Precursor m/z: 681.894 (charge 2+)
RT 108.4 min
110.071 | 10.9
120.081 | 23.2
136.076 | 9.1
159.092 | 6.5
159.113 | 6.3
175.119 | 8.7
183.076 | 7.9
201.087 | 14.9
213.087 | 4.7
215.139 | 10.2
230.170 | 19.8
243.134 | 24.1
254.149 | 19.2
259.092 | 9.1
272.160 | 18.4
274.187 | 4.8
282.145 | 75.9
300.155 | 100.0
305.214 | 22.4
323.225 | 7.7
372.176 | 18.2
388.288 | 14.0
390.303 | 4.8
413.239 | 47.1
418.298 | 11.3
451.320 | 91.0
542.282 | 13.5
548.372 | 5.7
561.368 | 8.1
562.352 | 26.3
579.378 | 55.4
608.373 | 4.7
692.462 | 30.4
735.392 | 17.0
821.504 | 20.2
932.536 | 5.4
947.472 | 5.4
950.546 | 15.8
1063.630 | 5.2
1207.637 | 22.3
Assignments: 451.32 [y_1 +K(+304.21)]; 579.38 [y_2 +Q]; 692.46 [y_3 +L]; 821.50 [y_4 +E]; 950.55 [y_5 +E]; 1063.63 [y_6 +L]; 201.09 [b_2 +(+42.01)-AS]; 300.16 [b_3 +V]; 413.24 [b_4 +L]; 542.28 [b_5 +E]; 561.37 [y_2-H2O]; 562.35 [y_2-NH3]; 932.54 [y_5-H2O]; 183.08 [b_2-H2O]; 282.15 [b_3-H2O]; 272.16 [a_3]; 215.14 [int. LE-CO]; 243.13 [int. LE]; 259.09 [int. EE]; 372.18 [int. LEE]; 305.21 [cleaved tag]
Potential peptides:
- (+42.01)-ASVLEELQK(+304.21) (high, 99%)
Calculated mass: 1361.7727 Da | Intensity explained: 75% | Bond coverage: 7 of 8 | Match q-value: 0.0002 | Protein match: Calcyclin-binding protein (Cacybp, Q9CXW3) | Taxon: Mus musculus | Observed mass: 1361.773 Da | Order not shown by the fragments: A1-S2

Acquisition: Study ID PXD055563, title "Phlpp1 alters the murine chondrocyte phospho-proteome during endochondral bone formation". Biological source: Mus musculus. Proteins were proteolysed with trypsin. Spectra were acquired on Orbitrap Fusion Lumos.